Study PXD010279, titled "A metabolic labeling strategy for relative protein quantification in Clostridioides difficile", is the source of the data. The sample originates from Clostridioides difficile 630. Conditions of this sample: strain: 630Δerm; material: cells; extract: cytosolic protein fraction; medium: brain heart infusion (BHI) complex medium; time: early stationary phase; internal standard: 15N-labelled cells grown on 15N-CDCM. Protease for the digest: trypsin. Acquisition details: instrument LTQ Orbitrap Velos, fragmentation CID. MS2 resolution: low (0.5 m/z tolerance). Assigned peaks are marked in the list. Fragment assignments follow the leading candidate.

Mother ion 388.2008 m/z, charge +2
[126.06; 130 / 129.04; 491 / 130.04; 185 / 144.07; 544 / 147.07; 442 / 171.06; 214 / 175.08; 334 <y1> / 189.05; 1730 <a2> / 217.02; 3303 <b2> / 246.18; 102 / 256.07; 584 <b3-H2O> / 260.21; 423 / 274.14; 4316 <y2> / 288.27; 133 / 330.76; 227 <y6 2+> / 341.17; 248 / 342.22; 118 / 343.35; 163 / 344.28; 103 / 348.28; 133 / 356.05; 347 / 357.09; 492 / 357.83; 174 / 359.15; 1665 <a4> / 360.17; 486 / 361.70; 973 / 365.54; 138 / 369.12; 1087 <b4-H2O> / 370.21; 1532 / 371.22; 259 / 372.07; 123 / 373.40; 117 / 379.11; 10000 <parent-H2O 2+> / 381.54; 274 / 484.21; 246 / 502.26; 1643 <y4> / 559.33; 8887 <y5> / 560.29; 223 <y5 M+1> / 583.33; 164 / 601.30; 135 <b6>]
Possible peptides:
#1 DTGIDVR 98%
Chemical formula: C31H54N10O13
Error: -0.2 ppm
Share of listed intensity explained: 80%
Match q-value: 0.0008
Source protein: Oxidoreductase (CD630_16230, Q186H7)
Species: Clostridioides difficile
Order not shown by the fragments: I4-D5